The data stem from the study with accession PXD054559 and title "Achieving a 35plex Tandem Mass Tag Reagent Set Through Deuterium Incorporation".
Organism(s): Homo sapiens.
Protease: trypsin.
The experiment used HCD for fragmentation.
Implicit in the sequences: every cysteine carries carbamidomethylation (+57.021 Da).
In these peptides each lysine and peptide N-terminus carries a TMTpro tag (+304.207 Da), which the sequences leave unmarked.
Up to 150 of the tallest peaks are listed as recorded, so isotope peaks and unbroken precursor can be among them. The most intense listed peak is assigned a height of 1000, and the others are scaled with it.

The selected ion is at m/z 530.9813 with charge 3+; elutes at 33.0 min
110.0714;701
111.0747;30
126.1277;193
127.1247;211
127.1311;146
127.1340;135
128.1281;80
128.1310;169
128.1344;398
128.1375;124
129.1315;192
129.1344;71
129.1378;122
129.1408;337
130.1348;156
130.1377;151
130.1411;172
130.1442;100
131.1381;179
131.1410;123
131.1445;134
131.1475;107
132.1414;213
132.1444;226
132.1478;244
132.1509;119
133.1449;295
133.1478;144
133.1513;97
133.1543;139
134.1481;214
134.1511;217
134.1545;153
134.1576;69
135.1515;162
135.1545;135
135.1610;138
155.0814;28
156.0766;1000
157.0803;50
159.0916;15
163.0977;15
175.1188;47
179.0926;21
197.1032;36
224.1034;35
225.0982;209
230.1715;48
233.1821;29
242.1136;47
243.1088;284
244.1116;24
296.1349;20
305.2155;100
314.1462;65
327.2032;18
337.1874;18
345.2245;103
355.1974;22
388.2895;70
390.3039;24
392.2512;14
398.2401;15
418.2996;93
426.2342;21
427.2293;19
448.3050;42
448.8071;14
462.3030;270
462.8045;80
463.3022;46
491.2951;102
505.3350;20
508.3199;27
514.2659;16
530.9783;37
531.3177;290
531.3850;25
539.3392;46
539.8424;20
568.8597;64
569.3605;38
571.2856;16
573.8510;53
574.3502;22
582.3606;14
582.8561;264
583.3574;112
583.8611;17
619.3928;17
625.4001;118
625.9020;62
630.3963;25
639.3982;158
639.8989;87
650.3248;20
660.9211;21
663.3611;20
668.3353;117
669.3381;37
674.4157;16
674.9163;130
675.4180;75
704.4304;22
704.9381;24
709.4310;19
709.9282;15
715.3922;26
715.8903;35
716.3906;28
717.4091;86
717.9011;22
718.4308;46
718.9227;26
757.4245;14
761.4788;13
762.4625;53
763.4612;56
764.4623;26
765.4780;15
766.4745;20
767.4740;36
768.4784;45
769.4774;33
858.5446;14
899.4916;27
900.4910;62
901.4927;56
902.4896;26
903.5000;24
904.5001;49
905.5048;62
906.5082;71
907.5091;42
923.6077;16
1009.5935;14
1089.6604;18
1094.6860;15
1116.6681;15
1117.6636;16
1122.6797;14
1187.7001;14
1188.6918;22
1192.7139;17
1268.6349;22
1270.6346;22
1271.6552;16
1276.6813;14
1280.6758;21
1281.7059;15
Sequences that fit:
#1 WKPGSLASH (0.99)
Molecular formula: C61[13C]14H117N15[15N]4O18
Intensity explained: 80%
Bonds covered: 8 of 8
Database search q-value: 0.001
Source protein: Cyclin-dependent kinase 1 (CDK1, P06493)
Precursor neutral mass: 1589.922 Da
Order not shown by the fragments: none
Peak annotations: y1+ (156.0766), imm. H (110.0714), reporter ion (128.1344), reporter ion (129.1408), reporter ion (133.1449), y2+ (243.1088), b2++ (462.3030), b5++ (582.8561), reporter ion (132.1478), reporter ion (132.1444), reporter ion (134.1511), reporter ion (134.1481), reporter ion (132.1414), reporter ion (127.1247), y2-H2O+ (225.0982), reporter ion (126.1277), reporter ion (129.1315), reporter ion (131.1381), reporter ion (130.1411), reporter ion (128.1310), reporter ion (135.1515), b6++ (639.3982), reporter ion (130.1348), reporter ion (134.1545), reporter ion (130.1377), reporter ion (127.1311), reporter ion (133.1478), reporter ion (133.1543), reporter ion (135.1610), reporter ion (135.1545), reporter ion (127.1340), reporter ion (131.1445), b7++ (674.9163), reporter ion (128.1375), reporter ion (131.1410), reporter ion (129.1378), reporter ion (132.1509), y7+ (668.3353), b5++ 13C (583.3574), reporter ion (131.1475), b1+ (491.2951), reporter ion (130.1442), whole tag (305.2155), reporter ion (133.1513), b6++ 13C (639.8989), b2++ 13C (462.8045), reporter ion (128.1281), b7++ 13C (675.4180), reporter ion (129.1344), reporter ion (134.1576), y3+ (314.1462), b5-H2O++ (573.8510), y1+ 13C (157.0803), PGS internal (242.1136), b8++ (718.4308), b2++ 13C2 (463.3022), b4++ (539.3392), y7+ 13C (669.3381), p+++ (530.9783), PGS-H2O internal (224.1034), imm. H 13C (111.0747), PG internal (155.0814), b6-H2O++ (630.3963), y2+ 13C (244.1116), PGSL internal (355.1974), b5-H2O++ 13C (574.3502), PGSLA internal (426.2342), y7-H2O+ (650.3248), y3-H2O+ (296.1349), b4++ 13C (539.8424), b8-H2O++ (709.4310), y4+ (427.2293), b5++ 13C2 (583.8611), KPGS internal (674.4157), y6+ (571.2856), b2+ (923.6077), y5+ (514.2659), b8-H2O++ 13C (709.9282), imm. W (159.0916)